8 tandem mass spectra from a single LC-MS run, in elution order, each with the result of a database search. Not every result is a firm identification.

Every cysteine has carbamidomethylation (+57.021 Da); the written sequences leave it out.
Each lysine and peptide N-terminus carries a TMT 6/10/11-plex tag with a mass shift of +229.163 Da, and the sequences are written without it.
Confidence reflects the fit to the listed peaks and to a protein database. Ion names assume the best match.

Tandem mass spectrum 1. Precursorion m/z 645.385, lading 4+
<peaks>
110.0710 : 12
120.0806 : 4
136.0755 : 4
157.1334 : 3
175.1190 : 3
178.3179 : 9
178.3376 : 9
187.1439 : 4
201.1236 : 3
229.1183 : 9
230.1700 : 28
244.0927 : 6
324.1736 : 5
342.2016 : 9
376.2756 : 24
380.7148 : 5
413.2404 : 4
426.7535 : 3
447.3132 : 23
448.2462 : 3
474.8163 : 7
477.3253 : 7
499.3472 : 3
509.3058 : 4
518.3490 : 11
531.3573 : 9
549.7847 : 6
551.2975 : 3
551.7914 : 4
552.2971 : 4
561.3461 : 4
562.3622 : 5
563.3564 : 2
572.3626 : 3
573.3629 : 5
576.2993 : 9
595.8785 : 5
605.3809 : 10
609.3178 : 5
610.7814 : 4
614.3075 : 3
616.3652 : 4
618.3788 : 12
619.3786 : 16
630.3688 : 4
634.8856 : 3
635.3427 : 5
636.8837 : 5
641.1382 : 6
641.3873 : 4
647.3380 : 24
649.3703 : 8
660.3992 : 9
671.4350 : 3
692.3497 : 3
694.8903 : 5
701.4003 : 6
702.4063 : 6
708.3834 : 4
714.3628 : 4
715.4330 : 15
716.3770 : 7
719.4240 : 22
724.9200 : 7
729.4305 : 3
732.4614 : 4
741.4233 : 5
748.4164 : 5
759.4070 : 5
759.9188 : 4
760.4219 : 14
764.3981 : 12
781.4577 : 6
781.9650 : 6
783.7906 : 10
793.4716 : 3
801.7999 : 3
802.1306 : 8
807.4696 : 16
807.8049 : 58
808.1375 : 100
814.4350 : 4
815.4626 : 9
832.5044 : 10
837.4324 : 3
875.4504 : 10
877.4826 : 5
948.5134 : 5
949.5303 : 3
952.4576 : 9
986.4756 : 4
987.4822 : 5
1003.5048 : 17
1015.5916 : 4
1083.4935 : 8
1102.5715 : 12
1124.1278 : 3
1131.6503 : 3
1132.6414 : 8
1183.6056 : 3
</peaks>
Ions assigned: y1 376.2756, y2 447.3132, y5++ 474.8163, y6++ 531.3573, y7++ 595.8785, y8++ 660.3992, y9++ 724.9200, y10++ 781.4577, y15+++ 729.4305, b4 748.4164, b6++ 509.3058, b8++ 630.3688, b9++ 694.8903, b10++ 759.4070, imm(Y) 136.0755, intact tag 230.1700, y10++ iso1 781.9650
Potential peptides:
1) YNQLLRIEEELGSKAK, probability 99%
Formula: C107[13C]12H199N26[15N]3O33
Calculated mass: 2577.5099 Da
Share of listed intensity explained: 18%
Backbone bonds with an ion: 10 of 15

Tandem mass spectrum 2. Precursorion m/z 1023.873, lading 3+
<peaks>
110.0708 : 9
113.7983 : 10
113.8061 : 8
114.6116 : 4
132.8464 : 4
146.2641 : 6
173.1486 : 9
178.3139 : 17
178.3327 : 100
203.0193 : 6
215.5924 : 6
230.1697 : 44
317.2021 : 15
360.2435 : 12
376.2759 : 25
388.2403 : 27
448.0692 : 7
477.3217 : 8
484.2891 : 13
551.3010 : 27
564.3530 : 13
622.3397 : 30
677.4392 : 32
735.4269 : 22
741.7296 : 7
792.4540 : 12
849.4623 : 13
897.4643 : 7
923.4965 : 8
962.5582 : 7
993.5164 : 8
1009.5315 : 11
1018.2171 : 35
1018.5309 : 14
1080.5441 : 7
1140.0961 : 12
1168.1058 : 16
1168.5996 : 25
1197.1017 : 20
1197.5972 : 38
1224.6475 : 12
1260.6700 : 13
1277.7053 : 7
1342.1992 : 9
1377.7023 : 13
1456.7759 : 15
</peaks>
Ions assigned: y1 376.2759, y2 477.3217, y3 564.3530, y4 677.4392, y6 923.4965, y13++ 897.4643, y20++ 1168.1058, y21++ 1224.6475, b1 317.2021, b2 388.2403, b3 551.3010, b4 622.3397, b5 735.4269, b6 792.4540, b7 849.4623, b8 962.5582, b21++ 1197.1017, a2 360.2435, parent-NH3+++ 1018.2171, intact tag 230.1697, y20++ iso1 1168.5996, b21++ iso1 1197.5972
Potential peptides:
1) SAYALGGLGSGICPNRETLMDLSTK, probability 99%
Formula: C126[13C]8H223N33[15N]2O42S2
Calculated mass: 3068.6040 Da
Share of listed intensity explained: 59%
Backbone bonds with an ion: 14 of 24

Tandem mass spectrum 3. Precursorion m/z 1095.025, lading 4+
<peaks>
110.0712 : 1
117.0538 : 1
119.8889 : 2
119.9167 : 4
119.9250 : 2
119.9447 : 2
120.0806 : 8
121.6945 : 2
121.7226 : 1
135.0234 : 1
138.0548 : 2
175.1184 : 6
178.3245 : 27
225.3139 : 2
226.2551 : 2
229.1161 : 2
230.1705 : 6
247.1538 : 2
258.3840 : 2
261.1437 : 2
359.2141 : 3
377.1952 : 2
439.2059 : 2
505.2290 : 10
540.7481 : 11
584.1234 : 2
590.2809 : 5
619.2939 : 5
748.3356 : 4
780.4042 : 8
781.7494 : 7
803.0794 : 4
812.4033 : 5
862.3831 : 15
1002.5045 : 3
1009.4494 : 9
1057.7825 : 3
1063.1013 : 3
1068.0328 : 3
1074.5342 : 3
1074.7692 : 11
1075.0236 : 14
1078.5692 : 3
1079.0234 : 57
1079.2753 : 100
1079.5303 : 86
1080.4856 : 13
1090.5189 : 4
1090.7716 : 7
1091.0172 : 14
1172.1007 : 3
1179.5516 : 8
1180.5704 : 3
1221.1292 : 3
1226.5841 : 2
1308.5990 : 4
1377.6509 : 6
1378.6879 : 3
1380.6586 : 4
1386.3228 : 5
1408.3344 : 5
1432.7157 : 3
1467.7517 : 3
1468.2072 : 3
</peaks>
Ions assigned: y1 175.1184, y3 377.1952, y11++ 812.4033, y18+++ 803.0794, b1 359.2141, b3 619.2939, b4 748.3356, b5 862.3831, b6 1009.4494, b7 1080.4856, b8 1179.5516, b9 1308.5990, b22++ 1377.6509, y11-CH4SO++ 780.4042, parent-CH4SO++++ 1079.0234, parent-H2O++++ 1090.5189, parent-NH3++++ 1090.7716, imm(F) 120.0806, intact tag 230.1705, parent-CH4SO++++ iso1 1079.2753, parent-CH4SO++++ iso2 1079.5303, parent-NH3++++ iso1 1091.0172
Potential peptides:
1) EMEENFAVEAANYQDTIGRLQDEIQNM(ox)KEEMAR, probability 80%
2) EMEENFAVEAANYQDTIGRLQDEIQNMKEEM(ox)AR, probability 5%

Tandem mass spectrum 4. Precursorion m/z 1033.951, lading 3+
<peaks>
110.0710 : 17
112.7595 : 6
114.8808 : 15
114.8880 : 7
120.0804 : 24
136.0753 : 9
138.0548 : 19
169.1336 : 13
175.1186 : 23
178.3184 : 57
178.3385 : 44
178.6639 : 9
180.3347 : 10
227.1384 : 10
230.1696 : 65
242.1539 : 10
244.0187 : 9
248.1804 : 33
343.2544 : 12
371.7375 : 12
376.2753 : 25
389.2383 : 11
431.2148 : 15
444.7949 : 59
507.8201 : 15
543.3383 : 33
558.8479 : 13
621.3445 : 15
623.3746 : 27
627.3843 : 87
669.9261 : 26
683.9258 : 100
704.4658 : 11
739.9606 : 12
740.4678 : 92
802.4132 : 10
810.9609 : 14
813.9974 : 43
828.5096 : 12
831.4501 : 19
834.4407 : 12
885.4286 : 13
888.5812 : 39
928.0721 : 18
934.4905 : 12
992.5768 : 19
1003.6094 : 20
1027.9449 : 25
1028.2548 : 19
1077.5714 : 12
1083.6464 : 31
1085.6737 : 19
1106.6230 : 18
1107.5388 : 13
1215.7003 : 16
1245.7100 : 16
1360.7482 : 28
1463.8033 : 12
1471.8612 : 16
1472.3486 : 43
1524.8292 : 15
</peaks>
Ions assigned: y1 175.1186, y4 704.4658, y6 888.5812, y6++ 444.7949, y7 1003.6094, y8++ 558.8479, y9++ 623.3746, y12++ 810.9609, b1 343.2544, b5++ 507.8201, b6 1085.6737, b6++ 543.3383, b8++ 627.3843, b9++ 683.9258, b10++ 740.4678, b11++ 813.9974, b14++ 992.5768, b16++ 1106.6230, parent-H2O+++ 1027.9449, imm(F) 120.0804, intact tag 230.1696
Potential peptides:
1) LAKENAPAIIFIDEIDAIATKR, probability 99%
Formula: C133[13C]12H242N31[15N]3O39
Calculated mass: 3098.8312 Da
Share of listed intensity explained: 52%
Backbone bonds with an ion: 13 of 21

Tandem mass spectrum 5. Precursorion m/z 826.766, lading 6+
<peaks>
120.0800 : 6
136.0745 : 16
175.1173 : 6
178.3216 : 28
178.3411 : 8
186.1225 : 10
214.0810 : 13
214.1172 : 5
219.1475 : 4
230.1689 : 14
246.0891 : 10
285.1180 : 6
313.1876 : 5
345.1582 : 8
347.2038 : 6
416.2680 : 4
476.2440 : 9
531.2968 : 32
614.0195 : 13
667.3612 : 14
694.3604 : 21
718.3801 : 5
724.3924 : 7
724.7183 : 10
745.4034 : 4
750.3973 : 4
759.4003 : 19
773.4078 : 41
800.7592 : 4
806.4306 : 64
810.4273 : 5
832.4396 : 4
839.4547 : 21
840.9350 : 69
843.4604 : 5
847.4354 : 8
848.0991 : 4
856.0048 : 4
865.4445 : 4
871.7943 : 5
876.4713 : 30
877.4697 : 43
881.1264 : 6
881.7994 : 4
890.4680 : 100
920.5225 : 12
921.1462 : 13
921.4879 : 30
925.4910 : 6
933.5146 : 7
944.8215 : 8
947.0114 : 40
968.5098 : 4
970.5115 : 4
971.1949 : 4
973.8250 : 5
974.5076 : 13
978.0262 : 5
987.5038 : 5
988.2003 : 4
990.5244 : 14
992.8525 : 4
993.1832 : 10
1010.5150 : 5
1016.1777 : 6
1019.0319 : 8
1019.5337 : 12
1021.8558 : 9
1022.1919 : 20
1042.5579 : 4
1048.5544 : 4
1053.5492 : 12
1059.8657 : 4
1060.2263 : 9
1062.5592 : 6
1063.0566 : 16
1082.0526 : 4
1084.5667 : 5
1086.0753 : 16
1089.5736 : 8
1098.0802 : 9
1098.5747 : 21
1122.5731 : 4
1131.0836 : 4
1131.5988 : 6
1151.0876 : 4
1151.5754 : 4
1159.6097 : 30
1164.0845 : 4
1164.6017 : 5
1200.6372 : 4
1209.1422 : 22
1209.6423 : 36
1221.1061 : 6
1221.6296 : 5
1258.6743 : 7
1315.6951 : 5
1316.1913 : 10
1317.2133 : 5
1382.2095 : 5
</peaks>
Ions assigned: y1 175.1173, y3 347.2038, y4 476.2440, y6 718.3801, y7 865.4445, y10++ 856.0048, y11++ 920.5225, y11+++ 614.0195, y12++ 978.0262, y13++ 1042.5579, y14++ 1086.0753, y14+++ 724.3924, y15++ 1159.6097, y15+++ 773.4078, y16++ 1209.1422, y16+++ 806.4306, y17++ 1258.6743, y17+++ 839.4547, y18++ 1315.6951, y18+++ 877.4697, y19+++ 921.1462, y20+++ 944.8215, y22+++ 992.8525, y23+++ 1021.8558, b2 416.2680, b3 531.2968, b4 694.3604, b9++ 667.3612, b11++ 759.4003, b12++ 840.9350, b13++ 890.4680, b14++ 947.0114, b15++ 990.5244, b16++ 1019.0319, b17++ 1062.5592, b18++ 1098.0802, y7-H2O 847.4354, y15-NH3++ 1151.0876, y16-NH3++ 1200.6372, b11-H2O++ 750.3973, b16-NH3++ 1010.5150, b17-H2O++ 1053.5492, int. NV-CO 186.1225, int. NV 214.1172, int. MN 246.0891, int. NVV 313.1876, int. MNV 345.1582, imm(F) 120.0800, imm(Y) 136.0745, intact tag 230.1689, y19+++ iso1 921.4879, y22+++ iso1 993.1832, b16++ iso1 1019.5337, y23+++ iso1 1022.1919, b18++ iso1 1098.5747, y16++ iso1 1209.6423, y18++ iso1 1316.1913
Potential peptides:
1) SVDYPCLLRPSYVLSGSAMNVVFSEDEMKKFLEEATR, probability 99%
Formula: C212[13C]12H355N50[15N]3O66S3
Calculated mass: 4954.5527 Da
Share of listed intensity explained: 76%
Backbone bonds with an ion: 26 of 36

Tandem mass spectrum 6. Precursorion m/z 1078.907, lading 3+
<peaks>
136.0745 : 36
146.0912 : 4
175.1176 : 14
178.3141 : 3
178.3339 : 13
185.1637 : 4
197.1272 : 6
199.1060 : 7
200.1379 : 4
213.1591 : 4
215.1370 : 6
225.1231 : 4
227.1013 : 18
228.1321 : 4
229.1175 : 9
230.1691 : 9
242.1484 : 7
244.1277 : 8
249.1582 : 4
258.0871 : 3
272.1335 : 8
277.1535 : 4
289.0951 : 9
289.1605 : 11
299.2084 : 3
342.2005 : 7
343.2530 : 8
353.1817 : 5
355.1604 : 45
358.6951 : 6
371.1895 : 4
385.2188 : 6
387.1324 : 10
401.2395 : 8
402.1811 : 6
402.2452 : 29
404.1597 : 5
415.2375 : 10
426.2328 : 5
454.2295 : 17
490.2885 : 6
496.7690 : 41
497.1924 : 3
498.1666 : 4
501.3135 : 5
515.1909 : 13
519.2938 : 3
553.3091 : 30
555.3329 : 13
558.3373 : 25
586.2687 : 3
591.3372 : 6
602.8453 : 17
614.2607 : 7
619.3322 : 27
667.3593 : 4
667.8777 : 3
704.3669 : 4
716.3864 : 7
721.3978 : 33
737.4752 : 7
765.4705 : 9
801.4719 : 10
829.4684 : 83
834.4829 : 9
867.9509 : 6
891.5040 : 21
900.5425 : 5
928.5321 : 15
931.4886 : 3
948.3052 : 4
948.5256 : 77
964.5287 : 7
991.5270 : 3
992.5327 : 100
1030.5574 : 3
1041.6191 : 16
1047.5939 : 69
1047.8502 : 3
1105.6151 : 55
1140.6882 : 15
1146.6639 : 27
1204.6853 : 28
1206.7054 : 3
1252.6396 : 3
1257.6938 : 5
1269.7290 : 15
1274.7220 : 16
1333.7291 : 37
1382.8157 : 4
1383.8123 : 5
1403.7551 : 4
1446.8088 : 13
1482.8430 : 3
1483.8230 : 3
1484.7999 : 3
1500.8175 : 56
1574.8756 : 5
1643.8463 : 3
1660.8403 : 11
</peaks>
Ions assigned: y1 175.1176, y2 289.1605, y3 402.2452, y4 501.3135, y5 558.3373, y6 721.3978, y7 834.4829, y8 891.5040, y9 948.5256, y10 1047.5939, y11 1146.6639, y12 1274.7220, y13 1403.7551, y14 1500.8175, y15 1660.8403, b1 343.2530, b2 490.2885, b3 619.3322, b4 716.3864, b5 829.4684, b6 992.5327, b7 1105.6151, b8 1204.6853, b9 1333.7291, b10 1446.8088, b11 1574.8756, y2-NH3 272.1335, y3-NH3 385.2188, y6-NH3 704.3669, y12-NH3 1257.6938, b3-CH4SO 555.3329, b5-CH4SO 765.4705, b6-CH4SO 928.5321, b7-CH4SO 1041.6191, b8-CH4SO 1140.6882, b9-CH4SO 1269.7290, b10-CH4SO 1382.8157, a3 591.3372, a5 801.4719, int. LV-CO 185.1637, int. EP-CO 199.1060, int. QV-CO 200.1379, int. LV 213.1591, int. EP 227.1013, int. QV 228.1321, int. VE 229.1175, int. IQ 242.1484, int. IY-CO 249.1582, int. IY 277.1535, int. QC 289.0951, int. LVE 342.2005, int. EIQ-H2O 353.1817, int. PEQ 355.1604, int. EIQ 371.1895, int. CPE 387.1324, int. IQC 402.1811, int. PEQV 454.2295, int. QCPE 515.1909, imm(Y) 136.0745, intact tag 230.1691, b10-CH4SO iso1 1383.8123
Potential peptides:
1) LM(ox)EPIYLVEIQCPEQVVGGIYGVLNR, probability 99%
Formula: C143[13C]4H237N34[15N]O42S2
Calculated mass: 3233.7031 Da
Share of listed intensity explained: 81%
Backbone bonds with an ion: 25 of 25

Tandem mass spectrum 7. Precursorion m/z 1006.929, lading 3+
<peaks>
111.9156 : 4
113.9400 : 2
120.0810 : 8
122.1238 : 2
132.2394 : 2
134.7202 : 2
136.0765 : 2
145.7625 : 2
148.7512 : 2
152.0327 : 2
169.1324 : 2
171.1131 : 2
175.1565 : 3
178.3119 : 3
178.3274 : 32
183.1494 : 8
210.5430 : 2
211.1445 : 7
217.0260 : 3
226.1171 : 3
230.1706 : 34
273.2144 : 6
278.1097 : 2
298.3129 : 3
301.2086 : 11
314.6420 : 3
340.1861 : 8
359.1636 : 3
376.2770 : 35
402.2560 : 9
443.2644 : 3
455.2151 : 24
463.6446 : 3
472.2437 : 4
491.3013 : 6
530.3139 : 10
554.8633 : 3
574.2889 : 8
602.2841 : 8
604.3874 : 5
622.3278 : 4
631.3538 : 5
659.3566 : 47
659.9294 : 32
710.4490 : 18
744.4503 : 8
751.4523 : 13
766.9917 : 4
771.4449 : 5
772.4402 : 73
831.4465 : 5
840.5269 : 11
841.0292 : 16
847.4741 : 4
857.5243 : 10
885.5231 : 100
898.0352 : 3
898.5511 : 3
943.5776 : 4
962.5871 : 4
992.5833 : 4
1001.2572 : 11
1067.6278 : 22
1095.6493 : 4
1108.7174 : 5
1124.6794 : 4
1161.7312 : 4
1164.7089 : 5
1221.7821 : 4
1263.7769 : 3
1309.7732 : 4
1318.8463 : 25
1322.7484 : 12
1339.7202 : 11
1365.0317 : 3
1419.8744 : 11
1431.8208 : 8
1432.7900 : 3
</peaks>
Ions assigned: y1 376.2770, y2 491.3013, y3 604.3874, y4 751.4523, y5 1108.7174, y5++ 554.8633, y6 1221.7821, y7 1318.8463, y7++ 659.9294, y8 1419.8744, y8++ 710.4490, y9++ 766.9917, y10++ 840.5269, y11++ 898.0352, y14++ 1067.6278, b1 301.2086, b2 402.2560, b3 530.3139, b4 659.3566, b5 772.4402, b6 885.5231, b8 1095.6493, b10 1339.7202, a1 273.2144, a6 857.5243, parent-NH3+++ 1001.2572, int. IP-CO 183.1494, int. IP 211.1445, int. PIE 340.1861, int. PIED 455.2151, int. PIEDF 602.2841, int. PLKFLD 943.5776, imm(F) 120.0810, intact tag 230.1706, y10++ iso1 841.0292
Potential peptides:
1) ATQELIPIEDFITPLKFLDK, probability 99%
Formula: C134[13C]12H235N26[15N]3O38
Calculated mass: 3017.7661 Da
Share of listed intensity explained: 76%
Backbone bonds with an ion: 18 of 19

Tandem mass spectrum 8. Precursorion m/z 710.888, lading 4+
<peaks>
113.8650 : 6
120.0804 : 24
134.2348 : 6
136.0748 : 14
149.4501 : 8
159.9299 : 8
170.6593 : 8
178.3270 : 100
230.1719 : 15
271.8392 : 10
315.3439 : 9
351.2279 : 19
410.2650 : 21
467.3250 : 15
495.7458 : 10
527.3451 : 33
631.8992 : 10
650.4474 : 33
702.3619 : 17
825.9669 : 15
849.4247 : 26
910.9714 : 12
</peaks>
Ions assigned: y7++ 631.8992, y11++ 825.9669, b5 702.3619, b6 849.4247, imm(F) 120.0804, intact tag 230.1719
Potential peptides:
1) QSGEAFVELGSEDDVKMALK, probability 60%

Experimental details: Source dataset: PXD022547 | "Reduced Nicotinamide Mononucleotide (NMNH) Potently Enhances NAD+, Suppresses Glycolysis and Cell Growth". Biological source: Homo sapiens. Sample conditions: material: cultured cells. Protease: trypsin. Instrument used: Orbitrap Fusion Lumos. Fragmentation used: HCD.